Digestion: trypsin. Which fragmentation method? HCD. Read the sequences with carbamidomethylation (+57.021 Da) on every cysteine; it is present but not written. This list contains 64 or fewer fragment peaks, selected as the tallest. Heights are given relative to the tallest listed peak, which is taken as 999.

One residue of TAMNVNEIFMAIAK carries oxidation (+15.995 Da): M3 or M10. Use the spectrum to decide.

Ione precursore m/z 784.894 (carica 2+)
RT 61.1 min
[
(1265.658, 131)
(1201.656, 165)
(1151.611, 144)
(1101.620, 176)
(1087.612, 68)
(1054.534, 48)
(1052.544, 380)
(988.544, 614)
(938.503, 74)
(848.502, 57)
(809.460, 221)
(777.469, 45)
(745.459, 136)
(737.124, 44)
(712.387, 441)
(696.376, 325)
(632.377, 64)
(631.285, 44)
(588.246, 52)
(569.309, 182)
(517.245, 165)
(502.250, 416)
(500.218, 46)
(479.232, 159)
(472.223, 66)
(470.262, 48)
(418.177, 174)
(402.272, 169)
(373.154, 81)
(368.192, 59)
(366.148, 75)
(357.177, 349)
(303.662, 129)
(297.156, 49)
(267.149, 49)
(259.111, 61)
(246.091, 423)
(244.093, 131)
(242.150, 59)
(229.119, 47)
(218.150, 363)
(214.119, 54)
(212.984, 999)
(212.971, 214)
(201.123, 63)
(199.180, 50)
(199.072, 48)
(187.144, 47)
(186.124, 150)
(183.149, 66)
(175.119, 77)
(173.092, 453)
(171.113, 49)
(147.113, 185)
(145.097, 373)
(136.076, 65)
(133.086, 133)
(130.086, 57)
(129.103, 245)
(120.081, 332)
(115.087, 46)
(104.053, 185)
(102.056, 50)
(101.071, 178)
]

Take y6 at 696.376, y7 at 809.460 and y9 at 1052.544: this evidence fits M10 and not M3. The modification is placed on M10, which gives TAMNVNEIFM[Oxidation]AIAK.

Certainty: 0.99
Labelled peaks: 102.06 = immonium E, 104.05 = immonium M, 120.08 = immonium F, 129.10 = y1-H2O, 130.09 = y1-NH3, 145.10 = a2, 147.11 = y1, 173.09 = b2, 201.12 = y2-NH3, 218.15 = y2, 357.18 = int NEI, 366.15 = int FM[Oxidation]A, 402.27 = y4, 418.18 = b4, 479.23 = int IFM[Oxidation]A, 500.22 = b5-NH3, 517.25 = b5, 631.29 = b6, 632.38 = y6-CH4SO, 696.38 = y6, 745.46 = y7-CH4SO, 809.46 = y7, 938.50 = y8, 988.54 = y9-CH4SO, 1052.54 = y9, 1087.61 = y10-CH4SO, 1151.61 = y10, 1201.66 = y11-CH4SO, 1265.66 = y11